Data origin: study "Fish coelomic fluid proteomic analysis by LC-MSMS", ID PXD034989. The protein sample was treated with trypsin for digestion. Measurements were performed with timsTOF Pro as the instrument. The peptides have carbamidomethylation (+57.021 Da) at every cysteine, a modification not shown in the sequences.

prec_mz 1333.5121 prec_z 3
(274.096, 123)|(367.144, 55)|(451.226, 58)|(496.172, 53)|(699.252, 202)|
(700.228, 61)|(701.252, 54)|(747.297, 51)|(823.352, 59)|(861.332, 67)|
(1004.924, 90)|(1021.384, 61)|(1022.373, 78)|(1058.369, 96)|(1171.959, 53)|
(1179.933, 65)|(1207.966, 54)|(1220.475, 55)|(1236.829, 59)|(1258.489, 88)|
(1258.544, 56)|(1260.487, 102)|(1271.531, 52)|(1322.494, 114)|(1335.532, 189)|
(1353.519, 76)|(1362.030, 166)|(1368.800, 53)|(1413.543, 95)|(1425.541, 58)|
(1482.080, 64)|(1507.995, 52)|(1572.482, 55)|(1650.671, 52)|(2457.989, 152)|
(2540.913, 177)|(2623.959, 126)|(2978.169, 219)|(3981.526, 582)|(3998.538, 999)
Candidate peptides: {"GGCITEENCPCTYNGDYYNSGQTVTVDCNTCTCK": "60%"}
Measured neutral mass: 3997.514 Da
Peaks accounted for:
m/z 1058.369: y8
m/z 1258.489: y10 +TV
m/z 1171.959: y20^2
m/z 2978.169: y25
m/z 747.297: b7
m/z 861.332: b8 +N
m/z 1021.384: b9 +C
m/z 2540.913: b22
m/z 1220.475: y21-NH3^2
m/z 2623.959: b23-H2O
m/z 3998.538: p